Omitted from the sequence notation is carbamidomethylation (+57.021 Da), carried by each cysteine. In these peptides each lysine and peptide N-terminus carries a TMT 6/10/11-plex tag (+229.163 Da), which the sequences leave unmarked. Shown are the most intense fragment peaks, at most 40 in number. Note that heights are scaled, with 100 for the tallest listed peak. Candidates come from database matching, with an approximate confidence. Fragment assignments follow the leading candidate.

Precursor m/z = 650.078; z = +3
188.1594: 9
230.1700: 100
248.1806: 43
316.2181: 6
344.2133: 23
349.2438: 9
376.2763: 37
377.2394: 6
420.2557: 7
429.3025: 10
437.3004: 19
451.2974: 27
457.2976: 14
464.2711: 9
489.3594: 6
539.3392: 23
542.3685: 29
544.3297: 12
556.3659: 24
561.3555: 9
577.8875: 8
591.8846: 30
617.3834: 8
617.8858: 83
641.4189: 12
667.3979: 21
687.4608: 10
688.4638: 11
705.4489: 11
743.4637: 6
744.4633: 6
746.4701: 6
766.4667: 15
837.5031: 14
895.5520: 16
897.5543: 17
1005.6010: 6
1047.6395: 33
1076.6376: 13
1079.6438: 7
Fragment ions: 376.2763 y1 +K, 539.3392 y2 +Y, 667.3979 y3 +Q, 766.4667 y4 +V, 837.5031 y5 +A, 1047.6395 y7 +PI, 746.4701 y9 2+ +SK, 344.2133 b1 +N, 457.2976 b2 +L, 544.3297 b3 +S, 451.2974 b4 2+ +K, 556.3659 b6 2+ +PI, 591.8846 b7 2+ +A, 641.4189 b8 2+ +V, 705.4489 b9 2+ +Q, 316.2181 a1, 429.3025 a2, 230.1700 whole tag
Match: NLSKPIAVQYK
Certainty: confident
Other contenders: none
Chemical formula: C82[13C]12H157N18[15N]3O22
Calculated mass: 1947.2126 Da
Explained intensity: 55%
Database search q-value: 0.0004
Precursor neutral mass: 1947.212 Da

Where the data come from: Sampled organism(s): Rattus norvegicus. Enzymatic digestion was performed using trypsin. Spectra were acquired by HCD fragmentation; the instrument was Orbitrap Fusion.